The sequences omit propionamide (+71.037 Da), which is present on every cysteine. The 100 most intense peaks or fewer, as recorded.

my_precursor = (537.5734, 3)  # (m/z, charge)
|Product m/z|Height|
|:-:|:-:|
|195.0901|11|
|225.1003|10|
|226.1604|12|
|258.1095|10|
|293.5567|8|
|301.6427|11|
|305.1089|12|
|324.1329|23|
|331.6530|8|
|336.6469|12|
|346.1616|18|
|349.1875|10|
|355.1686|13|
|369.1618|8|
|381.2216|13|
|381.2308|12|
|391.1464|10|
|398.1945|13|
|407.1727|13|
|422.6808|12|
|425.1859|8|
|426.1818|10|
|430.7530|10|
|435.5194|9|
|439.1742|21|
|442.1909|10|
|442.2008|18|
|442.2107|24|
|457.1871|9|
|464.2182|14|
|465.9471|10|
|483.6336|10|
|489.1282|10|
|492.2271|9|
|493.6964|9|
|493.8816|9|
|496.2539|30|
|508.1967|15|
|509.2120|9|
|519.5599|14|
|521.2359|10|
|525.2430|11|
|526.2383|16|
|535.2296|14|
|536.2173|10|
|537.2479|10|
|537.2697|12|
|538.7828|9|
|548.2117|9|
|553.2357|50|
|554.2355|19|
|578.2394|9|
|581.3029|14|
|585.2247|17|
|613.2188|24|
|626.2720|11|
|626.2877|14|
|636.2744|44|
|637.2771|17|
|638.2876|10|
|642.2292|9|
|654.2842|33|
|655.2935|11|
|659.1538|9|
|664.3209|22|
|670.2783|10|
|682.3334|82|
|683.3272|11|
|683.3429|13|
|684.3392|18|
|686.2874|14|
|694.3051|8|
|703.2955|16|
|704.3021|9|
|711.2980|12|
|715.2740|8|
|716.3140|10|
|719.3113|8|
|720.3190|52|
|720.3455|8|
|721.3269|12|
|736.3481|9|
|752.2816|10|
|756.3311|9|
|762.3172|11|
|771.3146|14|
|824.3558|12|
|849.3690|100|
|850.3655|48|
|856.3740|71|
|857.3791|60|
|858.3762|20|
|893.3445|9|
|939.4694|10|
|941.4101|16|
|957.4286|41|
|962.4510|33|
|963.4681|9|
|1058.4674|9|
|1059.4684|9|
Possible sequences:
1. GHETQTTCWDHPK: 0.99
PTMs: only the fixed ones | Formula: C68H99N21O23S | Calculated mass: 1609.6943 Da | Matched intensity: 41% | Cleavages seen: 9 of 12 | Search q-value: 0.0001 | Observed mass: 1609.698 Da | Residues whose order the peaks leave open: G1-H2, H11-K13
Assignments: 381.2216 [y3 +HPK], 496.2539 [y4 +D], 682.3334 [y5 +W], 856.3740 [y6 +C], 957.4286 [y7 +T], 1058.4674 [y8 +T], 195.0901 [b2 +GH], 324.1329 [b3 +E], 425.1859 [b4 +T], 553.2357 [b5 +Q], 654.2842 [b6 +T], 664.3209 [y5-18], 521.2359 [y8-17^2], 407.1727 [b4-18], 535.2296 [b5-18], 636.2744 [b6-18], 369.1618 [b7-18^2], 525.2430 [a5], 626.2877 [a6], 439.1742 [int. WDH], 613.2188 [int. CWDH], 554.2355 [b5+i], 637.2771 [b6-18+i], 655.2935 [b6+i], 683.3429 [y5+i], 857.3791 [y6+i], 858.3762 [y6+2i], 1059.4684 [y8+i]

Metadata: The sample material stems from Homo sapiens. Sample details: material: cerebral cortex; clinical group: Alzheimer disease; extract: sarkosyl-insoluble fraction. Protease for the digest: trypsin. The mass spectrometer used for acquisition was timsTOF Pro.